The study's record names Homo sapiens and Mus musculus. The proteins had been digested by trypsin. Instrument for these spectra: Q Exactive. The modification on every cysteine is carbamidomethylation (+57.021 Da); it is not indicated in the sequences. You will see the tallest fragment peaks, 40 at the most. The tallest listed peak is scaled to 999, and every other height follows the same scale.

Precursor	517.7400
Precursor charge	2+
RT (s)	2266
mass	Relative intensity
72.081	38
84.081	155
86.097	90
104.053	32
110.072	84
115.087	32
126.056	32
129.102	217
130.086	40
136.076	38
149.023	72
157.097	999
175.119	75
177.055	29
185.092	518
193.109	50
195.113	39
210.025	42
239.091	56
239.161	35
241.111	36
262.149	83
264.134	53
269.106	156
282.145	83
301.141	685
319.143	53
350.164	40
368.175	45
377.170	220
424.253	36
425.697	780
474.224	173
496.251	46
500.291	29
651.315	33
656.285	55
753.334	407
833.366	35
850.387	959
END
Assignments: 175.119: y1 +R, 496.251: y4 +TYG, 656.285: y5 +C, 753.334: y6 +P, 377.170: y6 2+, 850.387: y7 +P, 425.697: y7 2+, 474.224: y8 2+ +P, 185.092: b2 +SP, 282.145: b3 +P, 833.366: y7-NH3, 264.134: b3-H2O, 157.097: a2, 195.113: int PP, 136.076: Imm-Y
Match: SPPPCTYGR
Match confidence: secure, 99%
PTMs: only the fixed ones
Calculated mass: 1033.4651 Da
Precursor error: +0.3 ppm
Explained intensity: 67%
Bond coverage: 6 of 8
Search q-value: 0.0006
Protein match: Latent-transforming growth factor beta-binding protein 4 (LTBP4, Q8N2S1)
Species: Homo sapiens
Neutral mass: 1033.465 Da
Order not fixed by the main ion series: T6-G8